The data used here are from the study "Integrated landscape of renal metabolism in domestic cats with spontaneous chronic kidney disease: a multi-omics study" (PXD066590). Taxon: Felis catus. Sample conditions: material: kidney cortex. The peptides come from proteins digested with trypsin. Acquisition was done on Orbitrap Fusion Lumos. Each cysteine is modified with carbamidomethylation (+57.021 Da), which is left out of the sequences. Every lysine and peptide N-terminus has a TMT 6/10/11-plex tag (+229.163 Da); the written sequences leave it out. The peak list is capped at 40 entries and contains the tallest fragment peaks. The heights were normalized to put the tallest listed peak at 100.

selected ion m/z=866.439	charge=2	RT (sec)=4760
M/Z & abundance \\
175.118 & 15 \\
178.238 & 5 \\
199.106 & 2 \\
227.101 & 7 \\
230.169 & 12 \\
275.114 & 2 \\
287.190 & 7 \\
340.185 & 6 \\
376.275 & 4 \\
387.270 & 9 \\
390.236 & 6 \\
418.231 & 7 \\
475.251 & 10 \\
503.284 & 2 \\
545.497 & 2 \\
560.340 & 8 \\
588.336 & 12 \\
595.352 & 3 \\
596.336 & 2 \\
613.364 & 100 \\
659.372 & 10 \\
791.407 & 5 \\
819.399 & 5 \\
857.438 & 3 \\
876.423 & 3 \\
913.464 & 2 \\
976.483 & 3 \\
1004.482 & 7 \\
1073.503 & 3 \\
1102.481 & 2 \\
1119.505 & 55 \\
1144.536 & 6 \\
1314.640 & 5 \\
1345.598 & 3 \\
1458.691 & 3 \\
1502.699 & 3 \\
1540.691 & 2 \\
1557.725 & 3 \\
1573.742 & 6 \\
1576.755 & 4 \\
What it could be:
* GMGLACGQDPELVR - 99%
Modified residues: only the fixed ones
Calculated monoisotopic mass: 1730.8647 Da
Matched intensity: 91%
Bonds covered: 12 of 13
Protein match: Dihydropyrimidine dehydrogenase [NADP(+)] (DPYD, A0ABI7YEE6)
Protein positions: 679-692
Species: Felis catus
Observed mass: 1730.863 Da
Order not shown by the fragments: P10-E11
Annotation: 613.364 [y5], 1119.505 [b9], 175.118 [y1], 588.336 [b4], 230.169 [intact tag], 659.372 [b5], 475.251 [b3], 387.270 [y3], 560.340 [a4], 418.231 [b2], 1004.482 [b8], 287.190 [b1], 227.101 [internal PE], 340.185 [internal PEL], 1144.536 [y10], 390.236 [a2], 819.399 [b6], 1314.640 [y12], 791.407 [a6], 1073.503 [y9], 876.423 [b7], 1345.598 [b11], 857.438 [prec-H2O^2], 976.483 [a8], 1458.691 [b12], 595.352 [y5-H2O], 1102.481 [b9-NH3], 913.464 [y8], 596.336 [y5-NH3], 199.106 [internal PE-CO]